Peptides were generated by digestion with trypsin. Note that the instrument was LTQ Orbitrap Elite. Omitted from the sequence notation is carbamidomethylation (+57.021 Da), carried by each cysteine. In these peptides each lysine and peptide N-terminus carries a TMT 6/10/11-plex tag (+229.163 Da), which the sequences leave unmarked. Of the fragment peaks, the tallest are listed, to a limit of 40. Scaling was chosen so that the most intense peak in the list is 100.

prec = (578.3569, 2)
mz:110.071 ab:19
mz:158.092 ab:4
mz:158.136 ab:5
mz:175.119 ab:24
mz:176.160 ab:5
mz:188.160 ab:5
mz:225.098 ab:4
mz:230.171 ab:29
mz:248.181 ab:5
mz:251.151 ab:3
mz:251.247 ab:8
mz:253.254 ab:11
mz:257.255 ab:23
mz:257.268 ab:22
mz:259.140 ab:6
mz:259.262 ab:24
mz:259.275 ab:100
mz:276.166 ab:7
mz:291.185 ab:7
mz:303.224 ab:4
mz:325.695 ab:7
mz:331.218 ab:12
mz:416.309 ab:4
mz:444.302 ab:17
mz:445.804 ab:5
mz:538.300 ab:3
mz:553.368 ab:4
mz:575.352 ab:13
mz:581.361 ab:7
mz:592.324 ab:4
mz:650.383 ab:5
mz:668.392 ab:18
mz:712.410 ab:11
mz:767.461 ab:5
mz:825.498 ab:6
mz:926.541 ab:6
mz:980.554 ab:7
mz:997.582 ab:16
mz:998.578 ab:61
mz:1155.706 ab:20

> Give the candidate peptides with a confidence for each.
TLHSVLTR
Posterior probability: 90%

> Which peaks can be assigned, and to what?
230.171 -> intact tag; 175.119 -> y1; 1155.706 -> precursor; 110.071 -> immonium H; 668.392 -> b4; 444.302 -> b2; 575.352 -> y5; 331.218 -> b1; 712.410 -> y6; 325.695 -> b4-H2O²⁺; 581.361 -> b3; 276.166 -> y2; 259.140 -> y2-NH3; 825.498 -> y7; 767.461 -> b5; 650.383 -> b4-H2O; 158.092 -> y1-NH3; 553.368 -> a3; 303.224 -> a1; 416.309 -> a2

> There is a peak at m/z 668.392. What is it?
The ion b4 gives the peak at m/z 668.392; it corresponds to the first 4 residues (TLHS), charge 1+.

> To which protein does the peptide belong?
Uncharacterized protein (MGAL_10B083541, A0A8B6H0J3), residues 673 to 680.